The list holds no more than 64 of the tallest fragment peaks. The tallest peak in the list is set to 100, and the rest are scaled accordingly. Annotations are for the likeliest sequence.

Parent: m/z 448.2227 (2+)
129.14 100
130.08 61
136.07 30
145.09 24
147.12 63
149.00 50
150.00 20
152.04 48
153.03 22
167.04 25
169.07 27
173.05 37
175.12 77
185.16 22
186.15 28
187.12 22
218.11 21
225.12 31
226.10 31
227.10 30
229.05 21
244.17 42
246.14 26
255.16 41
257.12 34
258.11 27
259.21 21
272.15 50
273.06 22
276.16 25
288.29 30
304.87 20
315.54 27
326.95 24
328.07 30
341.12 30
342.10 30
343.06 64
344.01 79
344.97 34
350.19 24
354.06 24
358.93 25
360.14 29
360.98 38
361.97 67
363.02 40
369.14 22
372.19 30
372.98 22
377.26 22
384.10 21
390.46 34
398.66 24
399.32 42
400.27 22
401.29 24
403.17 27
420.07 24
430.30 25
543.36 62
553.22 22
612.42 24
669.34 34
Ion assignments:
- y(1)+ +R, 175.12
- y(2)+ +T, 276.16
- y(5)+ +PGL, 543.36
- y(5)++, 272.15
- b(2)+ +KG, 186.15
- y(6)-H3PO4+, 612.42
- y(7)-H3PO4+, 669.34
- b(2)-NH3+, 169.07
- b(3)-H3PO4+, 255.16
- p-H3PO4++, 399.32
Peptide: KGS[Phospho]PGLTR
Certainty: moderate, 70%
Alternatives: KGS[Phospho]LPGTR [very weak, 10%]

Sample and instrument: Sample from Mus musculus. Measurements were performed with Orbitrap Fusion Lumos as the instrument. Fragment m/z values are accurate only to about 0.5.